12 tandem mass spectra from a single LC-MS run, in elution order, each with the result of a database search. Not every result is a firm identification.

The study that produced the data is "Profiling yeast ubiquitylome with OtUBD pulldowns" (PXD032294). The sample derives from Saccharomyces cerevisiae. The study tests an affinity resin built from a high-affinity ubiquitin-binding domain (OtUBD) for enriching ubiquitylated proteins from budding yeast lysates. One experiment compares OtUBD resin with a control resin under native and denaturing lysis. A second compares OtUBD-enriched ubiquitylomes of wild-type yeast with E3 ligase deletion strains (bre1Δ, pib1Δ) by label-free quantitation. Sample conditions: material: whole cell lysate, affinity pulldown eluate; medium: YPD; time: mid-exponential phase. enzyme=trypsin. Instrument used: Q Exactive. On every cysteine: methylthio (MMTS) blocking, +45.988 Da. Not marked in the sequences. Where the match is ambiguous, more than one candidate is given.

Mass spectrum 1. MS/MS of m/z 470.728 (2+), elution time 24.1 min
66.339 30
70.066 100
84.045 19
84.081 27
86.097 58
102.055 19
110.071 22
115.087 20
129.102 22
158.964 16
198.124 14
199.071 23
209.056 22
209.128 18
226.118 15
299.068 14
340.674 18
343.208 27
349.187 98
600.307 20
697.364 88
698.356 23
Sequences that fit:
1) ENPQEAPR (0.90)
Bonds covered: 3 of 7
Labelled peaks: 343.21 is y3; 600.31 is y5; 697.36 is y6; 349.19 is y6++; 340.67 is y6-NH3++; 102.06 is a1; 198.12 is int(PQ-CO); 226.12 is int(PQ); 70.07 is imm P; 84.05 is imm E-H2O

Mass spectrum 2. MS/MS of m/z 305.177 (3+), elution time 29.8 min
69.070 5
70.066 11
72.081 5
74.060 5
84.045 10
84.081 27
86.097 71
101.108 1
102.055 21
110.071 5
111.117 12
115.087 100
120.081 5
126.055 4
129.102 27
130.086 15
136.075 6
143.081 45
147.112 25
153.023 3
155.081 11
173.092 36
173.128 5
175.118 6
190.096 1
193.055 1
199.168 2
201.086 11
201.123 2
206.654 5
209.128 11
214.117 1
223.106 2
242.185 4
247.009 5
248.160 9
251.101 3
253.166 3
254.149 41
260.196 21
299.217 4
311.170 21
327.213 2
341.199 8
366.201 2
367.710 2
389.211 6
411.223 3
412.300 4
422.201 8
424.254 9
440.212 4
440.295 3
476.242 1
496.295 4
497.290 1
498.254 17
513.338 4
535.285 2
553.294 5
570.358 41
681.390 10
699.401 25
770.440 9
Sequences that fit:
1) SYKKM[Oxidation]LK (0.95)
Bonds covered: 4 of 6
Labelled peaks: 147.11 is y1; 74.06 is y1++; 260.20 is y2; 251.10 is b2; 254.15 is b4++; 129.10 is y1-H2O; 130.09 is y1-NH3; 242.19 is y2-H2O; 223.11 is a2; 84.08 is imm K-NH3; 86.10 is imm L/I; 101.11 is imm K; 136.08 is imm Y

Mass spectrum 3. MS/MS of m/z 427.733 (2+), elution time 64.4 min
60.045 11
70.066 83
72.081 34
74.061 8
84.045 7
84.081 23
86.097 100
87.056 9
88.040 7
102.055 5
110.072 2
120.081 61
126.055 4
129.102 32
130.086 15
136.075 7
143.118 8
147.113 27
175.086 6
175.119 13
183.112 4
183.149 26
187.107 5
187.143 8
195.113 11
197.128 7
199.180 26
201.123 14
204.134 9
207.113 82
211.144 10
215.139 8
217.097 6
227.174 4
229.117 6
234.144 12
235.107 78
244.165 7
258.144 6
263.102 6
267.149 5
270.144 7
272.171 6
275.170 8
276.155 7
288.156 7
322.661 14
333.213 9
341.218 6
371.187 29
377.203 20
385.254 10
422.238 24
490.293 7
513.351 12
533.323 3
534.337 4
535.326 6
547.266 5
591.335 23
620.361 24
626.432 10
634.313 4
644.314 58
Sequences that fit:
1) SFSSIVSK (0.99)
Bonds covered: 5 of 7
Labelled peaks: 147.11 is y1; 234.14 is y2; 333.21 is y3; 533.32 is y5; 620.36 is y6; 235.11 is b2; 129.10 is y1-H2O; 130.09 is y1-NH3; 215.14 is y4-NH3++; 217.10 is b2-H2O; 60.05 is a1; 207.11 is a2; 183.11 is int(SI-H2O); 187.11 is int(VS); 201.12 is int(SI); 270.14 is int(SSI-H2O); 288.16 is int(SSI); 72.08 is imm V; 84.08 is imm K-NH3; 86.10 is imm L/I; 120.08 is imm F

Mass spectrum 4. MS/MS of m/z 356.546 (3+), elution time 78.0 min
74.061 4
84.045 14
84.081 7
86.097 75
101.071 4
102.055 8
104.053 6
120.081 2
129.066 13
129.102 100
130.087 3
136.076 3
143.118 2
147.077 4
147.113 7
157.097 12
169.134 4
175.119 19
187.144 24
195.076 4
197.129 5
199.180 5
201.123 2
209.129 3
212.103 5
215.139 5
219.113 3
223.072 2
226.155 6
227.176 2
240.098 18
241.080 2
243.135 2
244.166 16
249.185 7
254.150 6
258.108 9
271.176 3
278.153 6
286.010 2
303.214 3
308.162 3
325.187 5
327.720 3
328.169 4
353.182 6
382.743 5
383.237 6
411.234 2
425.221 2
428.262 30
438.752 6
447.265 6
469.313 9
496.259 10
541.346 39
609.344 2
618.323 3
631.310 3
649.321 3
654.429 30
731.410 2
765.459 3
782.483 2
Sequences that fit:
1) [Gln->pyro-Glu]-QQLDALKLR (0.35)
Labelled peaks: 175.12 is y1; 240.10 is b2; 353.18 is b3; 447.27 is b8++; 271.18 is y2-NH3; 223.07 is b2-NH3; 438.75 is b8-NH3++; 84.05 is a1; 212.10 is a2; 325.19 is a3; 84.08 is imm K-NH3; 86.10 is imm L/I; 101.07 is imm Q

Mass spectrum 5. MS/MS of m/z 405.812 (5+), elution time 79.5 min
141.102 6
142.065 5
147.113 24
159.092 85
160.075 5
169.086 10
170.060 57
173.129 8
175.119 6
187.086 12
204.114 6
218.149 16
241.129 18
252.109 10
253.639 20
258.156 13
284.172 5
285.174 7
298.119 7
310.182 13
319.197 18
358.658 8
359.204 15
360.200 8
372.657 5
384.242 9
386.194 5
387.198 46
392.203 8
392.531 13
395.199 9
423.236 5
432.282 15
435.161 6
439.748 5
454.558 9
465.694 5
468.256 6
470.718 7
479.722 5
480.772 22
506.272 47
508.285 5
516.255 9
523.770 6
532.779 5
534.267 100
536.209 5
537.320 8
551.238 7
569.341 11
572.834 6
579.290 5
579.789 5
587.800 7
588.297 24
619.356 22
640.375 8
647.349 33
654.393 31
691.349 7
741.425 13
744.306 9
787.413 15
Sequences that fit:
1) TREFLWQEGHTAHLTAK (0.99)
Bonds covered: 14 of 16
Labelled peaks: 147.11 is y1; 218.15 is y2; 319.20 is y3; 432.28 is y4; 569.34 is y5; 285.17 is y5++; 640.38 is y6; 741.43 is y7; 439.75 is y8++; 468.26 is y9++; 532.78 is y10++; 258.16 is b2; 387.20 is b3; 534.27 is b4; 647.35 is b5; 523.77 is y10-H2O++; 587.80 is y11-H2O++; 588.30 is y11-NH3++; 241.13 is b2-NH3; 516.26 is b4-H2O; 359.20 is a3; 506.27 is a4; 619.36 is a5; 423.24 is int(TAHL); 159.09 is imm W

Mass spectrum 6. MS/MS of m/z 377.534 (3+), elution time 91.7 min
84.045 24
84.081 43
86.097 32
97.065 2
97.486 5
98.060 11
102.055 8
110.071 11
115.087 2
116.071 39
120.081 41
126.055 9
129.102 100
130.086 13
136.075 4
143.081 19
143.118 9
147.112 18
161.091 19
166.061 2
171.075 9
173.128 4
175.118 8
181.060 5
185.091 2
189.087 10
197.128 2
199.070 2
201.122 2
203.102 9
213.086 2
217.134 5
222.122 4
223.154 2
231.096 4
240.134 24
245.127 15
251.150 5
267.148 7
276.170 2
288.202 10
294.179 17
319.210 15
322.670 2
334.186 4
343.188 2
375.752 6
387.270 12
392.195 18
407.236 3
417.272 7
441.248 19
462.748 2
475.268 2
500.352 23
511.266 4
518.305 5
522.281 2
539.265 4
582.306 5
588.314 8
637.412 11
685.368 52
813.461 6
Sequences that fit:
1) STEKPFFFK (0.99)
Bonds covered: 8 of 8
Labelled peaks: 147.11 is y1; 294.18 is y2; 441.25 is y3; 588.31 is y4; 685.37 is y5; 343.19 is y5++; 813.46 is y6; 407.24 is y6++; 522.28 is y8++; 189.09 is b2; 129.10 is y1-H2O; 130.09 is y1-NH3; 276.17 is y2-H2O; 462.75 is y7-H2O++; 171.08 is b2-H2O; 161.09 is a2; 392.20 is int(PFF); 539.27 is int(PFFF); 84.05 is imm E-H2O; 84.08 is imm K-NH3; 102.06 is imm E; 120.08 is imm F

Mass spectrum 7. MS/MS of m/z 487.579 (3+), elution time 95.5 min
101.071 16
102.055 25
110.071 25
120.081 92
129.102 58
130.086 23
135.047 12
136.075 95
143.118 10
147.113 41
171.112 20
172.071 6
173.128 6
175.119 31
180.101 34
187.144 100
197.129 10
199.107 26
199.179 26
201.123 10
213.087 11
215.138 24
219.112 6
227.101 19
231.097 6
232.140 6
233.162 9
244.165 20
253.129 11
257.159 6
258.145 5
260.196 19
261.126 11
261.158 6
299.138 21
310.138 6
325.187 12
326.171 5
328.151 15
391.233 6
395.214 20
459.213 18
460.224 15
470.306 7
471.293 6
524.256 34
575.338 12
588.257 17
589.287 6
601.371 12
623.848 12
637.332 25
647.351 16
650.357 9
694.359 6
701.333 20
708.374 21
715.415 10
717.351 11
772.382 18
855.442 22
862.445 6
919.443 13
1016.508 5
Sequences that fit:
1) TPETLFALEHM[Oxidation]R (0.99)
Bonds covered: 8 of 11
Labelled peaks: 175.12 is y1; 459.21 is y3; 588.26 is y4; 701.33 is y5; 772.38 is y6; 919.44 is y7; 460.22 is y7++; 199.11 is b2; 328.15 is b3; 395.21 is y3-CH4SO; 524.26 is y4-CH4SO; 708.37 is y6-CH4SO; 855.44 is y7-CH4SO; 310.14 is b3-H2O; 171.11 is a2; 102.06 is imm E; 110.07 is imm H; 120.08 is imm F

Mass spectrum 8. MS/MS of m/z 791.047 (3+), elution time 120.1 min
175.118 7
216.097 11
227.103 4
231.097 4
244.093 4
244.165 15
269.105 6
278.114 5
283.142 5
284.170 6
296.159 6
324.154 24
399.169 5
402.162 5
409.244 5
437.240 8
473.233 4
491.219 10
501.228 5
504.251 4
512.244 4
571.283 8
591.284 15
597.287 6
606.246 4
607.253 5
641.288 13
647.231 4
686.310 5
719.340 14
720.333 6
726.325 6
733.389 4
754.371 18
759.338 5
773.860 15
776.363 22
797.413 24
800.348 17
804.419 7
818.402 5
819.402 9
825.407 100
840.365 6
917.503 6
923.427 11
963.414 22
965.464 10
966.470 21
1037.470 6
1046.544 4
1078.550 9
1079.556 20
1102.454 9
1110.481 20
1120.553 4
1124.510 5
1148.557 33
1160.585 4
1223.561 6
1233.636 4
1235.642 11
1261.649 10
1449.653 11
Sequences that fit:
1) [Acetyl]-SRPEELAPPEIFYNDSEAHK (0.99)
Bonds covered: 12 of 19
Labelled peaks: 284.17 is y2; 571.28 is y5; 686.31 is y6; 800.35 is y7; 963.41 is y8; 1110.48 is y9; 1223.56 is y10; 1449.65 is y12; 773.86 is y13++; 512.24 is b4; 641.29 is b5; 754.37 is b6; 825.41 is b7; 1148.56 is b10; 1261.65 is b11; 797.41 is a7; 1120.55 is a10; 1233.64 is a11; 227.10 is int(PE); 278.11 is int(YN); 324.15 is int(PPE); 437.24 is int(PPEI)
Another precursor seems to contribute: MHSQLENFDFSNFGQSSNAGR [z=3] - 175.12 is y1; 269.11 is b2; 504.25 is y5; 591.28 is y6; 719.34 is y7; 726.33 is b6; 776.36 is y8; 840.37 is b7; 923.43 is y9; 1037.47 is y10; 1102.45 is b9; 1124.51 is y11

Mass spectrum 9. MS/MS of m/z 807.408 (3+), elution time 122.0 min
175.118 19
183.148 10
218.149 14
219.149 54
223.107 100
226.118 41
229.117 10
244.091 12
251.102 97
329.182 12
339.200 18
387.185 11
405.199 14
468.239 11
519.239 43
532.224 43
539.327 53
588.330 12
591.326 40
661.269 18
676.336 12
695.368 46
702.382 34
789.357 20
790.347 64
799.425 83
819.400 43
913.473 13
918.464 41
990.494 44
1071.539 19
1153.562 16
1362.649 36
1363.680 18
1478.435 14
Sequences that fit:
1) SYIPQIEQVYQGTNPNIQEAK (0.90)
Bonds covered: 8 of 20
Labelled peaks: 218.15 is y2; 588.33 is y5; 799.43 is y7; 913.47 is y8; 1071.54 is y10; 1362.65 is y12; 251.10 is b2; 702.38 is b6; 329.18 is y3-H2O; 223.11 is a2; 339.20 is int(IPQ); 695.37 is int(PQIEQV)

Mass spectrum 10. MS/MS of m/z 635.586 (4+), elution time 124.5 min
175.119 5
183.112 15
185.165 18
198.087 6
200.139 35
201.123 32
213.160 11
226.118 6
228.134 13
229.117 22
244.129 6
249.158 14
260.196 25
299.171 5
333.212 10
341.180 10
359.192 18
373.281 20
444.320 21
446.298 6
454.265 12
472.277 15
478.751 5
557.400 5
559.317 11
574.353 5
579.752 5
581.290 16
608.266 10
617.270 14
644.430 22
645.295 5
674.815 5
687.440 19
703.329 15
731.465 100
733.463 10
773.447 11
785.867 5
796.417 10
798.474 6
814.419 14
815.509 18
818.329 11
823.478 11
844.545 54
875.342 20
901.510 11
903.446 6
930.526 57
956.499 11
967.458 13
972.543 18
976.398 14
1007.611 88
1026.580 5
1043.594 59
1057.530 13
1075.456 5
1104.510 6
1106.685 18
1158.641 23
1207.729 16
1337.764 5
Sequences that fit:
1) VGSADTGRDDTKETVYISSIALLK (0.99)
Bonds covered: 12 of 23
Labelled peaks: 260.20 is y2; 373.28 is y3; 444.32 is y4; 557.40 is y5; 644.43 is y6; 731.47 is y7; 844.55 is y8; 1007.61 is y9; 1106.69 is y10; 1207.73 is y11; 244.13 is b3; 1075.46 is b11; 226.12 is b3-H2O; 341.18 is int(TKE-H2O); 359.19 is int(TKE)

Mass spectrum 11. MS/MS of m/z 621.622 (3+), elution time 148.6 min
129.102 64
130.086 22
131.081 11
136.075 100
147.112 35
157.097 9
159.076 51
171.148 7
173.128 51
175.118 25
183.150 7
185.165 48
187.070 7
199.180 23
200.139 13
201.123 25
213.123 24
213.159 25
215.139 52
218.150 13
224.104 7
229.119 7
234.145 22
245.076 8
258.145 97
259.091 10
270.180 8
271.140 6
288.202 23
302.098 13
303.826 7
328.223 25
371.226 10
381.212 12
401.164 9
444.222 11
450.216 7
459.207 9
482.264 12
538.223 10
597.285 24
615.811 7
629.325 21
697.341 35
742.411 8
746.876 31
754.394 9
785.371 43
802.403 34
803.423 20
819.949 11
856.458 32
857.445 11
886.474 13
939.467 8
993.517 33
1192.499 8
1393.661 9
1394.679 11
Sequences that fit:
1) SLEEIVDEYSTFSESK (0.99)
Bonds covered: 8 of 15
Labelled peaks: 147.11 is y1; 234.15 is y2; 450.22 is y4; 597.29 is y5; 785.37 is y7; 1192.50 is y10; 201.12 is b2; 459.21 is b4; 129.10 is y1-H2O; 130.09 is y1-NH3; 173.13 is a2; 136.08 is imm Y

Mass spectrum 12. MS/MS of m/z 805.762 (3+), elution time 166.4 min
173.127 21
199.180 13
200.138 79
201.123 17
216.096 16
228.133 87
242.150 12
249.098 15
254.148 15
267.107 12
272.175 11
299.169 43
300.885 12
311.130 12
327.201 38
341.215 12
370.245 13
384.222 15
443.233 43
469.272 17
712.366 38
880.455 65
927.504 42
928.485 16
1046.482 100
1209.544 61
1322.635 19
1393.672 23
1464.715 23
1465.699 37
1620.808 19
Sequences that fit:
1) NLVGVAAGLGVAAIYPHFVECLR (0.90)
Bonds covered: 9 of 22
Labelled peaks: 1046.48 is y8; 1209.54 is y9; 1322.64 is y10; 1393.67 is y11; 1464.72 is y12; 1620.81 is y14; 228.13 is b2; 327.20 is b3; 384.22 is b4; 200.14 is a2; 242.15 is int(VAA); 299.17 is int(GVAA); 341.22 is int(LGVA)